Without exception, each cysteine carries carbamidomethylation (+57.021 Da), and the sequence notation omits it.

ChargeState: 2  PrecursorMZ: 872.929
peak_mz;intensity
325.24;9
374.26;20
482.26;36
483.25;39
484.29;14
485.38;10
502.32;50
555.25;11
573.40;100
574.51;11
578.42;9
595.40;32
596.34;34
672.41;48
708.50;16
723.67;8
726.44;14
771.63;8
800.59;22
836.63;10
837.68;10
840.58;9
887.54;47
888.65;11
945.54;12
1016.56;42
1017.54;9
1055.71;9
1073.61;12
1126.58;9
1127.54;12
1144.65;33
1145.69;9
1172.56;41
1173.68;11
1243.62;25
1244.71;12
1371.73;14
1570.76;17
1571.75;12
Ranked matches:
- DALSS[Formyl]VQESQVAQQAR | 35%
- DALS[Formyl]SVQESQVAQQAR | 35%
- [Formyl]-DALSSVQESQVAQQAR | 15%
Species: Homo sapiens
Identified fragments for the first candidate: y3 374.26, y4 or b5 502.32, y5 573.40, y5 M+1 574.51, y6 672.41, y13++ 723.67, y7 800.59, y8 887.54, y8 M+1 888.65, b9 945.54, y9 1016.56, y9 M+1 1017.54, b10 1073.61, y10-H2O 1126.58, y10-NH3 1127.54, y10 1144.65, y10 M+1 1145.69, b11 1172.56, b11 M+1 1173.68, b12 or y11 1243.62, b13 1371.73, b15 1570.76, b15 M+1 1571.75

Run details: Sample organism: Homo sapiens. Proteins were digested with trypsin. The instrument was LTQ Orbitrap Velos, and the fragmentation method was CID. MS2 resolution: low (0.5 m/z tolerance).